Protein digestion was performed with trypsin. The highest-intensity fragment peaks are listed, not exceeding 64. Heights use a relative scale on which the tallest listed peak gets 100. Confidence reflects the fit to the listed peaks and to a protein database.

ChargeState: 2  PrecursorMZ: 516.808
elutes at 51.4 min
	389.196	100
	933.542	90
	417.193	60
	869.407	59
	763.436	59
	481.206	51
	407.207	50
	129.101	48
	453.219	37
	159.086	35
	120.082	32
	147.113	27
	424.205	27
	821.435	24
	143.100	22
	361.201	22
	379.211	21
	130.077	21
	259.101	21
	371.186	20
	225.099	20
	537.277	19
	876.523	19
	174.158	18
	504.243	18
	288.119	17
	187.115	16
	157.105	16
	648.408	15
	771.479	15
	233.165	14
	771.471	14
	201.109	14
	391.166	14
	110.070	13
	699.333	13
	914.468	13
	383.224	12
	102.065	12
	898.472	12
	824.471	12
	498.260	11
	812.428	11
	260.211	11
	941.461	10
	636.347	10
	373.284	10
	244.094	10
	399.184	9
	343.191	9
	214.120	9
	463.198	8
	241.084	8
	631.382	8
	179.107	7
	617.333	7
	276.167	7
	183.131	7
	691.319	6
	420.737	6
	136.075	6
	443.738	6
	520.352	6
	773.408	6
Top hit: VGIDQFLLK (99%)
Modified residues: none | Theoretical neutral mass: 1031.6015 Da | Bonds covered: 8 of 8 | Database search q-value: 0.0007 | Precursor neutral mass: 1031.601 Da | Cleavage: one end was not made by the enzyme
Peak annotations: immonium F (120.082) | a2 (129.101) | y1 (147.113) | y3 (373.284) | internal-IDQF (504.243) | y4 (520.352) | y5-NH3 (631.382) | y5 (648.408) | y6 (763.436) | b7 (773.408) | y7 (876.523) | y8 (933.542)